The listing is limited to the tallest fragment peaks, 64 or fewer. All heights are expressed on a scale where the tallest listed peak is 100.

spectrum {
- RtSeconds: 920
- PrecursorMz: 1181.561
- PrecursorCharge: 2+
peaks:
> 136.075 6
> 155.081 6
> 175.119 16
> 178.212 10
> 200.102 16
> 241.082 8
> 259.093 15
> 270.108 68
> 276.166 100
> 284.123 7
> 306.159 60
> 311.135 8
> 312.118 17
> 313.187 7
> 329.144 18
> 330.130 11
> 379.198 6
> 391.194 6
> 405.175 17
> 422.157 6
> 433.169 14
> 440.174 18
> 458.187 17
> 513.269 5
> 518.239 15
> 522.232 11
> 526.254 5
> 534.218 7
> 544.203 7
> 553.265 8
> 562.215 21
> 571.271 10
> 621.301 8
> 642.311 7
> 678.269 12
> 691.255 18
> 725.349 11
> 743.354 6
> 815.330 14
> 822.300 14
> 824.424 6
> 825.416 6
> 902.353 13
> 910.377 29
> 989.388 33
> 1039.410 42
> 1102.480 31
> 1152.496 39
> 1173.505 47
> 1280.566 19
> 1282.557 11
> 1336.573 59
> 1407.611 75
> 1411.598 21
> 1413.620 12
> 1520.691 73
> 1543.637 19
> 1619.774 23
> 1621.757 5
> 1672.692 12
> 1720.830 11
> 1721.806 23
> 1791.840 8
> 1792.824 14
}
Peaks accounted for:
* 136.075 = immonium Y
* 175.119 = y1
* 200.102 = internal AQ
* 241.082 = b2-H2O
* 259.093 = b2
* 306.159 = y2
* 311.135 = internal EAQ-H2O
* 312.118 = b3-H2O
* 313.187 = internal AQL
* 329.144 = internal EAQ
* 330.130 = b3
* 440.174 = b4-H2O
* 458.187 = b4
* 518.239 = y4
* 553.265 = b5-H2O
* 571.271 = b5
* 642.311 = b6
* 678.269 = y5
* 725.349 = b7-H2O
* 743.354 = b7
* 815.330 = y6
* 824.424 = b8-H2O
* 902.353 = y7
* 989.388 = y8
* 1102.480 = y9
* 1173.505 = y10
* 1336.573 = y11
* 1407.611 = y12
* 1520.691 = y13
* 1619.774 = y14
* 1720.830 = y15
* 1791.840 = y16
Ranking:
1. EEAQLATVLAYALSSHC(cam)PDMR (confidence 99%)
Modifications: carbamidomethylation on C17
Chemical formula: C100H160N28O34S2
Residues the ladder does not order: P18-D19
Likely co-fragmented peptide: GAPGDYEEMMQIEC(cam)EVMDTR, 2+, precursor 1180.98. Ions: y2 276.166, y3 391.194, y4 522.232, y5 621.301, y7 910.377, y8 1039.410, y9 1152.496, y10 1280.566, y11 1411.598

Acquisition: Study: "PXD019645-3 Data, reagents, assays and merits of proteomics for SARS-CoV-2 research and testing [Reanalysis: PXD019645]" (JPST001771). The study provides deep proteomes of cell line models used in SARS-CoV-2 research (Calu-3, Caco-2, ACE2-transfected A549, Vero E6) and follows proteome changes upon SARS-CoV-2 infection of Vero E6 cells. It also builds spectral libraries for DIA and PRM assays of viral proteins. Experimental condition: material: cells. The peptides result from digestion with trypsin. Mass spectrometer: Orbitrap Fusion Lumos.